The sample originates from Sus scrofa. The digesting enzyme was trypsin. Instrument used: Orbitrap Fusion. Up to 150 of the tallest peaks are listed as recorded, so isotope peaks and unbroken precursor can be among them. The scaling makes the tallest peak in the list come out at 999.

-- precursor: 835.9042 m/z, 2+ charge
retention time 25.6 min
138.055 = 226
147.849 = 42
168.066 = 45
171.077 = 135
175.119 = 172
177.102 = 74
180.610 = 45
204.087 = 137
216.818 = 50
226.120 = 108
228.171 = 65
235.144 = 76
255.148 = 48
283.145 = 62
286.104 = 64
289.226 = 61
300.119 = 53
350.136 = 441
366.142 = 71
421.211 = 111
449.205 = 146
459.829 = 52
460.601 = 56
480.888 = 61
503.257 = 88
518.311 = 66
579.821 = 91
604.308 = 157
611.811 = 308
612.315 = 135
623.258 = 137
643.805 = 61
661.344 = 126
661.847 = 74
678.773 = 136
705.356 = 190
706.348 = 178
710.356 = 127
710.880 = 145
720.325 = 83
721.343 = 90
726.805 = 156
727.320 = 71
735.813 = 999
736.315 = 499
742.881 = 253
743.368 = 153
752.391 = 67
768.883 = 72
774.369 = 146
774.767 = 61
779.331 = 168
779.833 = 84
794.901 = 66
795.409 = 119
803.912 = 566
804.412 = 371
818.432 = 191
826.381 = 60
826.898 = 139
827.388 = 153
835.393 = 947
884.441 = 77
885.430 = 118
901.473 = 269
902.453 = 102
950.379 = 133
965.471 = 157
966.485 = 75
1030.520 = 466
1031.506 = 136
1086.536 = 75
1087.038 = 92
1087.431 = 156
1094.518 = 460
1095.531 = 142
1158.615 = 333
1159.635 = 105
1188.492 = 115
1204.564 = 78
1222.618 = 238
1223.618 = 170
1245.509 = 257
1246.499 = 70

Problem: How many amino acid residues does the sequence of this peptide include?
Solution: Its length is 14 residues.

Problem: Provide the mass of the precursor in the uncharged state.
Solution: The m/z less the proton mass (1.00728), all multiplied by 2, is 1669.794 Da.

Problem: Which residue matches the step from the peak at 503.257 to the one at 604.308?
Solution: The gap is 101.051, which matches threonine (T), residue mass 101.048.

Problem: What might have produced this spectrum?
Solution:
* ADYVKEM[Oxidation]LTTQAER - 99%

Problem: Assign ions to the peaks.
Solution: 175.119 is y1; 350.136 is b3; 421.211 is a4; 449.205 is b4; 503.257 is y4; 604.308 is y5; 611.811 is y10 2+; 612.315 is y10 2+ M+1; 661.344 is y11 2+; 661.847 is y11 2+ M+1; 705.356 is y6; 706.348 is b6; 710.880 is y12-CH4SO 2+; 742.881 is y12 2+; 803.912 is parent-CH4SO 2+; 804.412 is parent-CH4SO 2+ M+1; 818.432 is y7; 826.898 is parent-H2O 2+; 827.388 is parent-NH3 2+; 901.473 is y8-CH4SO; 965.471 is y8; 1030.520 is y9-CH4SO; 1094.518 is y9; 1095.531 is y9 M+1; 1158.615 is y10-CH4SO; 1222.618 is y10; 1223.618 is y10 M+1

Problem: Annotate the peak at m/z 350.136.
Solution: The m/z 350.136 peak is b3, meaning the first 3 residues (ADY), charge 1+.

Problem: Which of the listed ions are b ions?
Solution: b3, b4 and b6.

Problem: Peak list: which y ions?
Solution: y1, y4, y5, y6, y7, y8, y9, y10, y11 and y12.

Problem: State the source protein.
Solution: MYL2 (MYL2, Q8MHY0), residues 116 to 129 (not unique: other genes encoding it, 1).